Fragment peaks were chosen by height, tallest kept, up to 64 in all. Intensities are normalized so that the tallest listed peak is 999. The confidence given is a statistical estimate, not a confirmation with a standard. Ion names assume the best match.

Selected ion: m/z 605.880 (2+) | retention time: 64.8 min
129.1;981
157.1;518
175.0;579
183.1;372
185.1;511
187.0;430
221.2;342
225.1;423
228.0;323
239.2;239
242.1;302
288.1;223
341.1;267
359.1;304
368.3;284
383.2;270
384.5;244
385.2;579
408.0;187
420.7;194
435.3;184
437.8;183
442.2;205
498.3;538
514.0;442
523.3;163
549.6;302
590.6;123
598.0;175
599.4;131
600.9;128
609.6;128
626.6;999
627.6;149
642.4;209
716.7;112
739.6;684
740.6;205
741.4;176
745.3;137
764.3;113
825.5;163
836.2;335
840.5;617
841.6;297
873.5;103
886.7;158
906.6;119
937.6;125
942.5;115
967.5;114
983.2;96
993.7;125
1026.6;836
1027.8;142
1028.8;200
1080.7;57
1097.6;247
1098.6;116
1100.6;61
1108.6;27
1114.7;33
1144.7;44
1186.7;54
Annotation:
* 157.1 = a2
* 175.0 = y1
* 185.1 = b2
* 242.1 = b3
* 288.1 = y2
* 385.2 = y3
* 420.7 = y7++
* 498.3 = y4
* 514.0 = y9++
* 549.6 = y10++
* 626.6 = y5
* 627.6 = y5 isotope
* 739.6 = y6
* 740.6 = y6 isotope
* 840.5 = y7
* 841.6 = y7 isotope
* 906.6 = b9-NH3
* 1026.6 = y9
* 1027.8 = y9 isotope
* 1080.7 = y10-NH3
* 1097.6 = y10
* 1098.6 = y10 isotope
Best candidate: IAGETLKIPLR
Estimated confidence: 99%
Runners-up: none
Chemical formula: C55H99N15O15; Bonds covered: 10 of 10; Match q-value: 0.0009; Source protein: Wu:fc21g02 isoform X1 (wu:fc41f10, A0A8M2B733); Residues: 135-145; Precursor neutral mass: 1209.745 Da

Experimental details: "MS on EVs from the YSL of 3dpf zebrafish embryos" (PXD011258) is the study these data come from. Organism: Danio rerio. Digestion protease: trypsin. MS instrument: LTQ Orbitrap | fragmentation: HCD. Expect fragment mass errors of up to 0.5 m/z.